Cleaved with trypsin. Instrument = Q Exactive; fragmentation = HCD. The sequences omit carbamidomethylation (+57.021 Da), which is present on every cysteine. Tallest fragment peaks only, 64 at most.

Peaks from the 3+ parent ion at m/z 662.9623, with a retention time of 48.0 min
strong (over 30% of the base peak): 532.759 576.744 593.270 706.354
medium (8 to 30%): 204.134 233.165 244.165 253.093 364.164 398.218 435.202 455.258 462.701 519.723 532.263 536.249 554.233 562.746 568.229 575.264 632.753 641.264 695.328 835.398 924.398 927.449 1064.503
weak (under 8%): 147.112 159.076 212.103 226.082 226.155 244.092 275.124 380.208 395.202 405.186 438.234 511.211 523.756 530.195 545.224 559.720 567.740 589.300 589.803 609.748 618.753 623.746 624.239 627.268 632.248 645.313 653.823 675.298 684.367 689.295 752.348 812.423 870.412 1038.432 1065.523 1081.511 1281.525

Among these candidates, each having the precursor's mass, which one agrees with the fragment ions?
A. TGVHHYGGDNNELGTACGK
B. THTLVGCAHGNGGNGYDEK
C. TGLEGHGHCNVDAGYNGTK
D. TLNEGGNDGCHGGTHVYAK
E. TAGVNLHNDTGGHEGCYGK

A - TGVHHYGGDNNELGTACGK. Series b and y, matched ions: 21 for A, 1 for B, 2 for C, 1 for D and 2 for E.

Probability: 99%
Fragment annotation: y1 at 147.112 | y2 at 204.134 | y3 at 364.164 | y4 at 435.202 | y5 at 536.249 | y6 at 593.270 | y7 at 706.354 | y8 at 835.398 | b2 at 159.076 | b4 at 395.202 | b5 at 532.263 | b6 at 695.328 | b7 at 752.348 | b8++ at 405.186 | b9 at 924.398 | b9++ at 462.701 | b10 at 1038.432 | b10++ at 519.723 | b11++ at 576.744 | b12 at 1281.525 | b12++ at 641.264 | y6-H2O at 575.264 | y12-NH3++ at 609.748 | b10-NH3++ at 511.211 | b11-H2O++ at 567.740 | b11-NH3++ at 568.229 | b12-NH3++ at 632.753 | b13-NH3++ at 689.295 | int(NE-H2O) at 226.082 | int(NE) at 244.092 | int(HH) at 275.124
Probable second peptide in the scan: FIHDQTQPNPK, charge 2, m/z 662.84; its peaks: y2 at 244.165 | b3 at 398.218 | y4 at 455.258 | y6 at 684.367 | y7 at 812.423 | b7 at 870.412 | y8 at 927.449 | y9 at 1064.503 | b9 at 1081.511